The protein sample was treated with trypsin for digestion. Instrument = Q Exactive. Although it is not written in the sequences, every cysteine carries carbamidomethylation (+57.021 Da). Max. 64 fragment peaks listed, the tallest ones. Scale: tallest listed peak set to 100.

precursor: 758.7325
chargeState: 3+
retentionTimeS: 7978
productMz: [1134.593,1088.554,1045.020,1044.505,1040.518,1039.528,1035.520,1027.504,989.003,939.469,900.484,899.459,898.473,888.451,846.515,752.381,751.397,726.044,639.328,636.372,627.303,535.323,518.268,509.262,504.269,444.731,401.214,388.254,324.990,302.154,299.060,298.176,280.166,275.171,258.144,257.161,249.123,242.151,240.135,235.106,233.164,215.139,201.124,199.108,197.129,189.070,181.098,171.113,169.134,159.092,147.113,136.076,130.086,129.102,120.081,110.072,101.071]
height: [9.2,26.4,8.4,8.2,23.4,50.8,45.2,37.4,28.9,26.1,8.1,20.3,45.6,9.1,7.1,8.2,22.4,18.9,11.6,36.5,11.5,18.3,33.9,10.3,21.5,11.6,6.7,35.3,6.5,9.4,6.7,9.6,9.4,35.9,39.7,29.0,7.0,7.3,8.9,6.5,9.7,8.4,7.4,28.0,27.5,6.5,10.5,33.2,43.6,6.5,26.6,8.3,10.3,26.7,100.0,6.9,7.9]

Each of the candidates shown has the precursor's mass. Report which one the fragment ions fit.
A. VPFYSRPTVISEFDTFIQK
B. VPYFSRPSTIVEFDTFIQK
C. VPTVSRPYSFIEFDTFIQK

C (VPTVSRPYSFIEFDTFIQK). Tally of matched b and y ions: 10 for A, 12 for B and 15 for C.

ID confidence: 99%
Annotated peaks:
* 101.071 = immonium Q
* 120.081 = immonium F
* 129.102 = y1-H2O+
* 130.086 = y1-NH3+
* 136.076 = immonium Y
* 147.113 = y1+
* 169.134 = a2+
* 171.113 = internal PT-CO
* 181.098 = internal PT-H2O
* 197.129 = b2+
* 199.108 = internal PT
* 201.124 = internal TV
* 235.106 = internal SF
* 242.151 = internal IQ
* 249.123 = internal TF
* 257.161 = y2-H2O+
* 258.144 = y2-NH3+
* 275.171 = y2+
* 280.166 = b3-H2O+
* 298.176 = b3+
* 388.254 = y3+
* 535.323 = y4+
* 636.372 = y5+
* 751.397 = y6+
* 898.473 = y7+
* 900.484 = b8+
* 939.469 = y15++
* 989.003 = y16++
* 1027.504 = y8+
* 1039.528 = y17++
* 1134.593 = b10+